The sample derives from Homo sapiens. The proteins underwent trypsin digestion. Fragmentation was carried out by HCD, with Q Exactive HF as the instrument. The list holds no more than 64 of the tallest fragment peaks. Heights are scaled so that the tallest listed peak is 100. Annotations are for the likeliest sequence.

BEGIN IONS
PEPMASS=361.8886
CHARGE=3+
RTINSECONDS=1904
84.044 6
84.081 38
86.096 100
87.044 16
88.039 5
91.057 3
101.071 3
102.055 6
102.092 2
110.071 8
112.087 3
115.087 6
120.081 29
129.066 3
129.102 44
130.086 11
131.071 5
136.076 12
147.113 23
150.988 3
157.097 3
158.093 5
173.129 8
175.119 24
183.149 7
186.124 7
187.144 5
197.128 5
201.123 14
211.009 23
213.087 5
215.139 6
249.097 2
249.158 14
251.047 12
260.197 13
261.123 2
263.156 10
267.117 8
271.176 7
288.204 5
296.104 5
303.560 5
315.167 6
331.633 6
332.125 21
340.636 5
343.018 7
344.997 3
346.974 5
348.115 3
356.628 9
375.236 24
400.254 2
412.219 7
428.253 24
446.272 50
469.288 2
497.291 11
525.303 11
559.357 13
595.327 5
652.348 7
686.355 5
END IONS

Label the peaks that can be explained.
84.04 Imm-E-H2O
84.08 Imm-K-NH3
86.10 Imm-L/I
102.06 Imm-E
112.09 Imm-R-NH3
158.09 y1-NH3
175.12 y1
186.12 b2
263.16 b5 2+
271.18 y2-NH3
288.20 y2
315.17 b3
375.24 y3
400.25 a4
428.25 b4
446.27 y4
525.30 b5
559.36 y5

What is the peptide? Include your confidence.
GKEIPLASLR (firm, 99%)

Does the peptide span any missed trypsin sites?
Missed cleavage count: 1; located after K2.

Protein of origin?
Collagen alpha-1(VIII) chain (COL8A1, P27658), residues 108 to 117.